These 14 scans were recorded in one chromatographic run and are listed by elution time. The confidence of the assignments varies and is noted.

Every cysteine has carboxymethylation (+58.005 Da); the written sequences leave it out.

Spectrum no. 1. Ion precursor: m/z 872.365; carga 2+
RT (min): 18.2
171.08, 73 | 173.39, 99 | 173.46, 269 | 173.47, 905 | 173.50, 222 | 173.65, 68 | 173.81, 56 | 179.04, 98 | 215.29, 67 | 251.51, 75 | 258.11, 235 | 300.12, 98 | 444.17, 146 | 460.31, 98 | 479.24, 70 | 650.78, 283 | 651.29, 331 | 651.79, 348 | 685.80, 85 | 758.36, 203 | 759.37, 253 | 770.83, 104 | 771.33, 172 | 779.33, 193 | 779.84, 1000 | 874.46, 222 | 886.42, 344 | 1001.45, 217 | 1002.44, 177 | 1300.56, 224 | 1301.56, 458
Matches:
- [+42.0106]-QGCPQEREEEGPER - 55%
Assignments:
171.08, 73 = b1 | 173.39, 99 = unknown | 173.46, 269 = unknown | 173.47, 905 = unknown | 173.50, 222 = unknown | 173.65, 68 = unknown | 173.81, 56 = unknown | 179.04, 98 = unknown | 215.29, 67 = unknown | 251.51, 75 = unknown | 258.11, 235 = unknown | 300.12, 98 = unknown | 444.17, 146 = unknown | 460.31, 98 = unknown | 479.24, 70 = unknown | 650.78, 283 = unknown | 651.29, 331 = unknown | 651.79, 348 = unknown | 685.80, 85 = unknown | 758.36, 203 = unknown | 759.37, 253 = unknown | 770.83, 104 = unknown | 771.33, 172 = unknown | 779.33, 193 = unknown | 779.84, 1000 = unknown | 874.46, 222 = unknown | 886.42, 344 = unknown | 1001.45, 217 = y8 | 1002.44, 177 = unknown | 1300.56, 224 = unknown | 1301.56, 458 = unknown

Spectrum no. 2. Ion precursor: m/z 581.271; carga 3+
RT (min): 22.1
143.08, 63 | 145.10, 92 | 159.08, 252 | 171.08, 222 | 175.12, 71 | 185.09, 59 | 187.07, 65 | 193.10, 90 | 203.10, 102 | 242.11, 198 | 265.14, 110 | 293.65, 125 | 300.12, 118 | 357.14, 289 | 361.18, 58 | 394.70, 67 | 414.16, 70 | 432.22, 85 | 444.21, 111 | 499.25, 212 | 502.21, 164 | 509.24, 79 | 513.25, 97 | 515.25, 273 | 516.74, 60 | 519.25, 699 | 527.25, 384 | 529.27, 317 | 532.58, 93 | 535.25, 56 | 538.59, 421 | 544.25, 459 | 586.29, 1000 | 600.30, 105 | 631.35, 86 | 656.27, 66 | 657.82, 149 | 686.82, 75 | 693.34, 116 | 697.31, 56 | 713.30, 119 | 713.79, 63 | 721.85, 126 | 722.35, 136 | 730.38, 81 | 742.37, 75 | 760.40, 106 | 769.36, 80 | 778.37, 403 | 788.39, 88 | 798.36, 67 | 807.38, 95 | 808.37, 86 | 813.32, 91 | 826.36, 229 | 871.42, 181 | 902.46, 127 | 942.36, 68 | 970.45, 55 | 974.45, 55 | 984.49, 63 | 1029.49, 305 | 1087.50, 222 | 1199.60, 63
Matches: not identified

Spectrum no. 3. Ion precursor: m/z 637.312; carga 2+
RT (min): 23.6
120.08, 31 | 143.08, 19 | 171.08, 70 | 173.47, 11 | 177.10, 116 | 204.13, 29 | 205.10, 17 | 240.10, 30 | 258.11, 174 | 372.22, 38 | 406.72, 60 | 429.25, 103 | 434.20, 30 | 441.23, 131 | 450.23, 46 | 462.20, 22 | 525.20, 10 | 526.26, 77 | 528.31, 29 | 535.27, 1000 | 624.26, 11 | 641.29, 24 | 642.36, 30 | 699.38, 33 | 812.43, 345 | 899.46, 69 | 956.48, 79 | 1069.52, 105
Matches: none found

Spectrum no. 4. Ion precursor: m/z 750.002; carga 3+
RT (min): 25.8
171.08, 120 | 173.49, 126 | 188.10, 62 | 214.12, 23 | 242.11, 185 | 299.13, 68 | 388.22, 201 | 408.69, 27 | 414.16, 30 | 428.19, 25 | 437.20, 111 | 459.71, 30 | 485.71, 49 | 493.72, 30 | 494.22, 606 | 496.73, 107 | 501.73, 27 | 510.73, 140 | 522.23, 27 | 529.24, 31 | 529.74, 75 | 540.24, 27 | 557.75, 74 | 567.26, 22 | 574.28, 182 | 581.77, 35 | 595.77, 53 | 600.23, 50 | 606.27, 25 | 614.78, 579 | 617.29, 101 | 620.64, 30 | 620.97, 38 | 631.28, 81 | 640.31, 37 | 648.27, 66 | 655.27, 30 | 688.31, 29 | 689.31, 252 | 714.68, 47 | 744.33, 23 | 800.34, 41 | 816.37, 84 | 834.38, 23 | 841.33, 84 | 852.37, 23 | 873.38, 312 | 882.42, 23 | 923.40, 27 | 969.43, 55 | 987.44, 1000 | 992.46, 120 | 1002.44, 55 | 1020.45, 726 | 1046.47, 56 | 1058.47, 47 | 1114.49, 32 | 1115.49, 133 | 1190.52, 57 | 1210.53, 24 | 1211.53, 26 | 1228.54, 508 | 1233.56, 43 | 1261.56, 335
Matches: unassigned

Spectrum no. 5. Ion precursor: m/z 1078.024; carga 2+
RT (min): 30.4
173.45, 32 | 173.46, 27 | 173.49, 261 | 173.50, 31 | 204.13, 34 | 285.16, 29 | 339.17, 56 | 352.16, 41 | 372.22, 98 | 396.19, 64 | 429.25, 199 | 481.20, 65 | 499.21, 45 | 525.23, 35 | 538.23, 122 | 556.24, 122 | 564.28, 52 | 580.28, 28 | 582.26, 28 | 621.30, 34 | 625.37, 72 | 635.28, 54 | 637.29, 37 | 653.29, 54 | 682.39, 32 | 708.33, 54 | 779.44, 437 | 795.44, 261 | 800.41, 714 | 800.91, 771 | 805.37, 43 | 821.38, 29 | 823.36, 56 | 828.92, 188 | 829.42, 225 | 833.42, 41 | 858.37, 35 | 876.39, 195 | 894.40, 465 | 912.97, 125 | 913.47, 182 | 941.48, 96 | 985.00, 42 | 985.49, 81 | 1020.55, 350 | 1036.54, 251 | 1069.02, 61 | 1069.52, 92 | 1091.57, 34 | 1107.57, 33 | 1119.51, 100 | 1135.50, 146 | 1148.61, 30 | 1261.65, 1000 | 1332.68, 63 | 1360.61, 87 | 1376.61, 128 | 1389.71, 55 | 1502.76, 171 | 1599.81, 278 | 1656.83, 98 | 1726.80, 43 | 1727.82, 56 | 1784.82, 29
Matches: not identified

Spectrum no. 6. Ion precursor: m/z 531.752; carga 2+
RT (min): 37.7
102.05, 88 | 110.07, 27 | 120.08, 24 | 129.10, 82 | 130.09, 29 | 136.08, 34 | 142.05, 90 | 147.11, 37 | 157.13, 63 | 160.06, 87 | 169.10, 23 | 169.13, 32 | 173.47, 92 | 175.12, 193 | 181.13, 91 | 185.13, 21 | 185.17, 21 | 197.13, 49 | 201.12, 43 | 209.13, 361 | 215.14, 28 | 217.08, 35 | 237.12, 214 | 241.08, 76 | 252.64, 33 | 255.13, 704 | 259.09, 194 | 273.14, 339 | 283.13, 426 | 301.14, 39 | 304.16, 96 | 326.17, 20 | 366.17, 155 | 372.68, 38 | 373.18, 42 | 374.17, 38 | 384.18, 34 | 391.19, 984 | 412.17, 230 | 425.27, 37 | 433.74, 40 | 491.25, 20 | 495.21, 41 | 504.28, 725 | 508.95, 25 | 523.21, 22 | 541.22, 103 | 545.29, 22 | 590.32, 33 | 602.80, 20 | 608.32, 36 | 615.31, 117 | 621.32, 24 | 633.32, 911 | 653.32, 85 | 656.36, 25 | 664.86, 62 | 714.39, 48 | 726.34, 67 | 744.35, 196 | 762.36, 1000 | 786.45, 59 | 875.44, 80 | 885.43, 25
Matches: not identified

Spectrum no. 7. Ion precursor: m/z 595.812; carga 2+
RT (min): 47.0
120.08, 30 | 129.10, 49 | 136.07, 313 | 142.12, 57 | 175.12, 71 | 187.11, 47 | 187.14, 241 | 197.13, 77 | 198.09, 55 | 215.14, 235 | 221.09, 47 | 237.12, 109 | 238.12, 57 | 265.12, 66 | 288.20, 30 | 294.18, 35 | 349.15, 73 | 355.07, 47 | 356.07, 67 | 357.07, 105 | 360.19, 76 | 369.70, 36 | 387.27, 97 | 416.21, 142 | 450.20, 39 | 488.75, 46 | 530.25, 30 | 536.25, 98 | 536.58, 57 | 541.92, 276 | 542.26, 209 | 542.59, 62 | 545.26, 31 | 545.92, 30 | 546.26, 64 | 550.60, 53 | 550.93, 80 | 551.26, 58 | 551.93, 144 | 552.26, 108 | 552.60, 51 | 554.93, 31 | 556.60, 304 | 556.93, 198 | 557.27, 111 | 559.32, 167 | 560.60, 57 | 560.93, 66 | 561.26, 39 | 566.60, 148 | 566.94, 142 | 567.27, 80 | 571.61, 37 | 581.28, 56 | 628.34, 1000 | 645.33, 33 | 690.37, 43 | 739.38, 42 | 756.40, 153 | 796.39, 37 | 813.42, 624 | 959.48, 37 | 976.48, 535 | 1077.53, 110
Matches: unknown

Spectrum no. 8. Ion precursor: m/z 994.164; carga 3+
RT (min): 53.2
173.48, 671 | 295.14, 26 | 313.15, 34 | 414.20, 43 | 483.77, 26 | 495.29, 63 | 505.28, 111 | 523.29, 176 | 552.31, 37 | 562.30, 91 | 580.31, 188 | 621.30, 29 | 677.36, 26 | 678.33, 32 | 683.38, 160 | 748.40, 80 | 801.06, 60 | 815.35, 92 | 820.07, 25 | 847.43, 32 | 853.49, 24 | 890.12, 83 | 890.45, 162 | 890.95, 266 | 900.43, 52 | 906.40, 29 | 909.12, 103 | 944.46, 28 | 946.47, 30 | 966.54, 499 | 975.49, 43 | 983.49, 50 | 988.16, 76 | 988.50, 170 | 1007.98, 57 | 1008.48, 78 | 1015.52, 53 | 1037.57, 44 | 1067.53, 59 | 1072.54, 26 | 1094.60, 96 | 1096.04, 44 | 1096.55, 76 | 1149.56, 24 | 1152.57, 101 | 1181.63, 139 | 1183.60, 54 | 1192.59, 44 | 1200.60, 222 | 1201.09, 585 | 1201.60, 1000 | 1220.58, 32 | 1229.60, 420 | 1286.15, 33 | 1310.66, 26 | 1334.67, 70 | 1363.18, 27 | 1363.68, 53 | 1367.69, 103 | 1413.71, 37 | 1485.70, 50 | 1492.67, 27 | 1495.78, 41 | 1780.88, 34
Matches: none found

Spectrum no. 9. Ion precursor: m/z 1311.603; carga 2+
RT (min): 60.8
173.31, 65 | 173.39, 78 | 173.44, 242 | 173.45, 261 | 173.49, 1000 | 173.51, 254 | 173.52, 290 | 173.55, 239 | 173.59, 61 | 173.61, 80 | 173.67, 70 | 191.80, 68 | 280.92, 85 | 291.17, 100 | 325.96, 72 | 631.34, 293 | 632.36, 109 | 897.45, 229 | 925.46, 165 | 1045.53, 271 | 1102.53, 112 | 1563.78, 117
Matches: none found

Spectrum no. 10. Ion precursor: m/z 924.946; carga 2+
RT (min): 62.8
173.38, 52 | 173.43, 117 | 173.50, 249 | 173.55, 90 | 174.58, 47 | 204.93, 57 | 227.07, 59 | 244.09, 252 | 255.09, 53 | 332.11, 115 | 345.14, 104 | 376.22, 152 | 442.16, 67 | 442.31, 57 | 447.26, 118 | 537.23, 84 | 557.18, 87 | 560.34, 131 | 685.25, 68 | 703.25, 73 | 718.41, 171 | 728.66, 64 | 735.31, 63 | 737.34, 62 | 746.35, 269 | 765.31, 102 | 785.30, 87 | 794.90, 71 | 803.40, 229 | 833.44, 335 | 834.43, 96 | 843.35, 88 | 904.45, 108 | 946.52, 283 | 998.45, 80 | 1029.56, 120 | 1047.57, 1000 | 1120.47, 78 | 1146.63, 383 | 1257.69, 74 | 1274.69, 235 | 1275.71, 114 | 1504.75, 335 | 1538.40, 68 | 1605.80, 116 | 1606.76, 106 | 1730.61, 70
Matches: no reliable match

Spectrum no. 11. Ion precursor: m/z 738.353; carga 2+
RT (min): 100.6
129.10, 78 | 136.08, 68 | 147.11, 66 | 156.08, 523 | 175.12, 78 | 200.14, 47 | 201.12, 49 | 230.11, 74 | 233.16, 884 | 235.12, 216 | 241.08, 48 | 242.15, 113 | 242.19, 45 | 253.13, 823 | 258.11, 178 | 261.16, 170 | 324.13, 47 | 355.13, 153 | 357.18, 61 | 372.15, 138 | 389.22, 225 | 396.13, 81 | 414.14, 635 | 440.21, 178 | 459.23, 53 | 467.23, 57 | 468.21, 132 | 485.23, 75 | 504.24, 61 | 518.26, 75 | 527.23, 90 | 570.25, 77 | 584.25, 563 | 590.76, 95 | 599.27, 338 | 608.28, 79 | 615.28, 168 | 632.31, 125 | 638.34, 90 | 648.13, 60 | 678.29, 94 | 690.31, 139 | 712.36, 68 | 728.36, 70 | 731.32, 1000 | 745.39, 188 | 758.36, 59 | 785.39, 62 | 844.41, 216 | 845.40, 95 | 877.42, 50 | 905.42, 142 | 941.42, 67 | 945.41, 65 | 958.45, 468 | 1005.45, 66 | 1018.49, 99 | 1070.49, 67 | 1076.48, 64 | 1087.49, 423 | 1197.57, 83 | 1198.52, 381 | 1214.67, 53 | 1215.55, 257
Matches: none found

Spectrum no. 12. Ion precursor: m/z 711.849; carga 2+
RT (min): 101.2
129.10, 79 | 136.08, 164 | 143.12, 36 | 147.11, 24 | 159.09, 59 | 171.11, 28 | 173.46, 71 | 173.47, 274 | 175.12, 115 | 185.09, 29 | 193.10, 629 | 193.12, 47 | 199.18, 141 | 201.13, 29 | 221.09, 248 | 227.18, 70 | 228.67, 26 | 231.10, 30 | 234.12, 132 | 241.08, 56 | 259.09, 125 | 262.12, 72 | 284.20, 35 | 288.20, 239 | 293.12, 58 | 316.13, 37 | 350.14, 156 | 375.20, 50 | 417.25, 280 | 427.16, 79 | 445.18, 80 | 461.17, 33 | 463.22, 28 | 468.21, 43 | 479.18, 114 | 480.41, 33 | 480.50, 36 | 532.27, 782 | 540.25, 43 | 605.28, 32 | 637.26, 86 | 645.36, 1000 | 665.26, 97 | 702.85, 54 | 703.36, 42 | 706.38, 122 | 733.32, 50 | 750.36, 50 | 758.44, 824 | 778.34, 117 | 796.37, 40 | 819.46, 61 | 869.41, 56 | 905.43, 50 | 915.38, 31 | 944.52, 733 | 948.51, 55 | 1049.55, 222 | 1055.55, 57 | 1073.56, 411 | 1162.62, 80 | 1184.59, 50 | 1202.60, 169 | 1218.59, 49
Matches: not identified

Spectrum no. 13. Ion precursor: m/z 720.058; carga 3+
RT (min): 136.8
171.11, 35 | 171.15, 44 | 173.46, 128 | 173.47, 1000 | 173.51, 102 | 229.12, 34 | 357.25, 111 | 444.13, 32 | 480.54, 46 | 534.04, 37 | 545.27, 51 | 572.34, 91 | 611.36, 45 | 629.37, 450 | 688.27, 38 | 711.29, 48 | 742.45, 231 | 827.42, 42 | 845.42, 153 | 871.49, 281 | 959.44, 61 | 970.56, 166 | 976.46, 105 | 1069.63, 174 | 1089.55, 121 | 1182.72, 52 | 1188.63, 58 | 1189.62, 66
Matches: unknown

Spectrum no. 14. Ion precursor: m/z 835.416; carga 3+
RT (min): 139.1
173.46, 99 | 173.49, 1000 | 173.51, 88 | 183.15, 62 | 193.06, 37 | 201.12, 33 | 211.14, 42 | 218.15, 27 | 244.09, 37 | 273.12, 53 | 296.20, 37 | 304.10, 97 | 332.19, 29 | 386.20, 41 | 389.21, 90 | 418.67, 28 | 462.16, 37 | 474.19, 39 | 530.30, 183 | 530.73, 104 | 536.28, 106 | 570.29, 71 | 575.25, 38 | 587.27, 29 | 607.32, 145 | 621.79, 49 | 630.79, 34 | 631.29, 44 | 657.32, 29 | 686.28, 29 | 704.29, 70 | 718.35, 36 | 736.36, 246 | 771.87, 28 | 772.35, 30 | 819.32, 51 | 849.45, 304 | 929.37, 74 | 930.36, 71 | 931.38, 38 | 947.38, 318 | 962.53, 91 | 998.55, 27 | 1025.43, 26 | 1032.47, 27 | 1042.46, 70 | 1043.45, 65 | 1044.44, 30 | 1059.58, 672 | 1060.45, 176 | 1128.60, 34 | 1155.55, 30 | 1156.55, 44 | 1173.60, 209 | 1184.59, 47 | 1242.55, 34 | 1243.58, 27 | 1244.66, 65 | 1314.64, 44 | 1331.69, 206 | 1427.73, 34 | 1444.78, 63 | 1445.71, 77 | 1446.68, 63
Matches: no peptide assigned

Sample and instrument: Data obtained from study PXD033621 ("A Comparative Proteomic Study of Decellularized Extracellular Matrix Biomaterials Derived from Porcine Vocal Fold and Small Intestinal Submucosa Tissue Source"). The sample was obtained from Sus scrofa. Vocal fold dECM made by NaCl lysis, nuclease and isopropanol washes, then cryomilling. Lysates run as a single stacking gel band, reduced with DTT, alkylated with iodoacetic acid, trypsin digested. Nano-LC C18 3 h gradient, Orbitrap Fusion, HCD top speed. Sample conditions: material: vocal fold; treatment: decellularized. Protein cleavage by trypsin. The spectra were recorded on Orbitrap Fusion.